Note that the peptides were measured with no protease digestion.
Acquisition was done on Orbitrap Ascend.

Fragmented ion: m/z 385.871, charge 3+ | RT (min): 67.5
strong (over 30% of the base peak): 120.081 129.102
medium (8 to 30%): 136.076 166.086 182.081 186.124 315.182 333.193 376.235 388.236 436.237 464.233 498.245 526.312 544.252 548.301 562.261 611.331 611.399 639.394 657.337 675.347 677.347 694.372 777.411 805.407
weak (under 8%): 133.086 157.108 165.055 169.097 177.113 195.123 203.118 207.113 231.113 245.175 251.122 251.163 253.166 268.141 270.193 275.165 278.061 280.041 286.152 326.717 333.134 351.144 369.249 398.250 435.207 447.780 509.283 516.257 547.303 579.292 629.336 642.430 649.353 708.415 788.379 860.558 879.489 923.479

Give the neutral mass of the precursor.
Using (m/z − 1.00728) × 3, the mass is 1154.591 Da.

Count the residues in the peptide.
A total of 9 residues.

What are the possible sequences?
- GKFMLREQF - confident, 99%

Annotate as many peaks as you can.
- 120.081: immonium F
- 186.124: b2
- 562.261: y4-NH3
- 464.233: b4
- 805.407: y6-H2O
- 333.193: b3
- 166.086: y1
- 675.347: y5-NH3
- 436.237: a4
- 315.182: b3-H2O
- 548.301: internal FMLR
- 579.292: y4
- 169.097: b2-NH3

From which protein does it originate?
Inactive histone-lysine N-methyltransferase 2E (KMT2E, Q8IZD2), residues 360 to 368.